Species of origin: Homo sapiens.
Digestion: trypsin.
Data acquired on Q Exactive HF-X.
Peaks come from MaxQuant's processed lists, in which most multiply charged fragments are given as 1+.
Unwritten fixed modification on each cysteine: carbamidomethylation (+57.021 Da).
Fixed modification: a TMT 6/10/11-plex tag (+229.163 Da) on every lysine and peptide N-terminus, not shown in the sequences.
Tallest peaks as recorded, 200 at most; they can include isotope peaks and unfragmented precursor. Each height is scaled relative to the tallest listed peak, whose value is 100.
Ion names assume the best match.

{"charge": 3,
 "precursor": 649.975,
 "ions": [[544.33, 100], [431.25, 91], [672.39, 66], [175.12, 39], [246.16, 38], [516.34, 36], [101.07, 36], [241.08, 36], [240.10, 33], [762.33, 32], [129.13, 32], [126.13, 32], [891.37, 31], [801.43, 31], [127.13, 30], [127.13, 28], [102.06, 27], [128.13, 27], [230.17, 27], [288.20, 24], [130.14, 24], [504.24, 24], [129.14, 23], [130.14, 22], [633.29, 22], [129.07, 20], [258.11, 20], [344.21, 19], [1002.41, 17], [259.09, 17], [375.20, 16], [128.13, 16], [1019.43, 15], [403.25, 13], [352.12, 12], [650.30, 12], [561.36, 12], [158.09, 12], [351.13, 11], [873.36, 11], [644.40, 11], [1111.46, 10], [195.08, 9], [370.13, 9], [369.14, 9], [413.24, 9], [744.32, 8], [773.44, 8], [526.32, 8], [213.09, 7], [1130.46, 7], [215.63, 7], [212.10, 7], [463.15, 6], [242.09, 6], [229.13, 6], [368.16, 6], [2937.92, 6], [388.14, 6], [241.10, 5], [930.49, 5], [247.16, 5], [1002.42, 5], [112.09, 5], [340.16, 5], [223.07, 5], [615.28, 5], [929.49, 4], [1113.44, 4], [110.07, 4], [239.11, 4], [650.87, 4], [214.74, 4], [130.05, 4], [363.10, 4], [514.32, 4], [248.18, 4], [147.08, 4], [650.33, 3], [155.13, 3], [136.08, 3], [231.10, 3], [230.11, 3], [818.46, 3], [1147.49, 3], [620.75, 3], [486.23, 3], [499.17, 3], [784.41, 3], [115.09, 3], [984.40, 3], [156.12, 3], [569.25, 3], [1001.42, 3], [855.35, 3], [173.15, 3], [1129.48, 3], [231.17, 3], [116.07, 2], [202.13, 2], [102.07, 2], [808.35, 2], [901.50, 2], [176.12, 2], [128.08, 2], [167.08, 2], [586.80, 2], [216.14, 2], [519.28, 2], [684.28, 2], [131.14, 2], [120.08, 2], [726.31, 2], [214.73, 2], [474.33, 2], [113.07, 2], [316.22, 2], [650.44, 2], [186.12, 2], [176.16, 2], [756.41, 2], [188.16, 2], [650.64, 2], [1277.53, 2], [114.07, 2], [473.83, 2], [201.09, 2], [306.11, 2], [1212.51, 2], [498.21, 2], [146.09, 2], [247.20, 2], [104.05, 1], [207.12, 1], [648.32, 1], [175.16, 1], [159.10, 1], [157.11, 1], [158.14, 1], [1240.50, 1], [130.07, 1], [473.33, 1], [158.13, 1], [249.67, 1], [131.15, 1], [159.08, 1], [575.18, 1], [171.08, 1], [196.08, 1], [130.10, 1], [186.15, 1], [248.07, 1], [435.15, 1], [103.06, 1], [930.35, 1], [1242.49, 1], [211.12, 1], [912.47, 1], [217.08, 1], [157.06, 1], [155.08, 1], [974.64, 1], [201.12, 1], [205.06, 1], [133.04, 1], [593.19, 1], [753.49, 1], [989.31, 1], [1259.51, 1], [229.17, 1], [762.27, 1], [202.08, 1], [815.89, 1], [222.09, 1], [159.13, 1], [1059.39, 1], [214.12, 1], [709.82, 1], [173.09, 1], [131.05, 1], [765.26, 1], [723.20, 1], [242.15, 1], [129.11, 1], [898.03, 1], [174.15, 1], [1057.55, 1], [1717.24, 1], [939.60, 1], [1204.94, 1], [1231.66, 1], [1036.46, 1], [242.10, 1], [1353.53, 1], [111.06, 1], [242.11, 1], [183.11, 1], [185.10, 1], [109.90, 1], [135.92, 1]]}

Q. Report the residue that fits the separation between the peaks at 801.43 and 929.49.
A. The residue mass of glutamine (Q) is 128.06, which matches the gap of 128.06.

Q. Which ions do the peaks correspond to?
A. 101.07 is imm. Q, 102.06 is imm. E, 102.07 is imm. Q 13C, 103.06 is imm. E 13C, 112.09 is imm. R-NH3, 126.13 is tag reporter, 127.13 is tag reporter, 127.13 is tag reporter, 128.13 is tag reporter, 128.13 is tag reporter, 129.11 is imm. R, 129.13 is tag reporter, 129.14 is tag reporter, 130.14 is tag reporter, 130.14 is tag reporter, 131.14 is tag reporter, 131.15 is tag reporter, 157.11 is y1-H2O, 158.09 is y1-NH3, 173.09 is EA-CO internal, 175.12 is y1, 176.12 is y1 13C, 183.11 is SL-H2O internal, 201.09 is EA internal, 201.12 is SL internal, 229.13 is y2-NH3, 230.11 is QE-CO internal, 230.17 is tag ion, 231.10 is EE-CO internal, 231.17 is tag ion 13C, 240.10 is QE-H2O internal, 241.08 is EE-H2O internal, 241.10 is QE-H2O internal 13C, 242.09 is EE-H2O internal 13C, 242.15 is LQ internal, 246.16 is y2, 247.16 is y2 13C, 258.11 is QE internal, 259.09 is EE internal, 316.22 is a1, 344.21 is b1, 370.13 is EEE-H2O internal, 375.20 is y3, 388.14 is EEE internal, 403.25 is a2, 413.24 is b2-H2O, 431.25 is b2, 486.23 is y4-H2O, 504.24 is y4, 516.34 is a3, 526.32 is b3-H2O, 544.33 is b3, 615.28 is y5-H2O, 633.29 is y5, 644.40 is a4, 672.39 is b4, 744.32 is y6-H2O, 762.33 is y6, 773.44 is a5, 784.41 is b5-NH3, 801.43 is b5, 873.36 is y7-H2O, 891.37 is y7, 901.50 is a6, 912.47 is b6-NH3, 929.49 is b6, 930.49 is b6 13C, 1001.42 is y8-H2O, 1002.41 is y8-NH3, 1019.43 is y8, 1057.55 is b7, 1129.48 is y9-H2O, 1130.46 is y9-NH3, 1147.49 is y9, 1259.51 is y10-NH3

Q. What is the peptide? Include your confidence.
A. NSLQEQQEEEEEAR
Conf.: 99%

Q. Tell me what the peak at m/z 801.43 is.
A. What appears at m/z 801.43 is b5, namely the first 5 residues (NSLQE), charge 1+.

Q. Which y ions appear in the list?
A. y1, y2, y3, y4, y5, y6, y7, y8 and y9.

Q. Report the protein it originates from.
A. Myosin-10 (MYH10, P35580), residues 1346 to 1359.

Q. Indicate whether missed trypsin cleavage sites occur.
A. Missed sites: 0.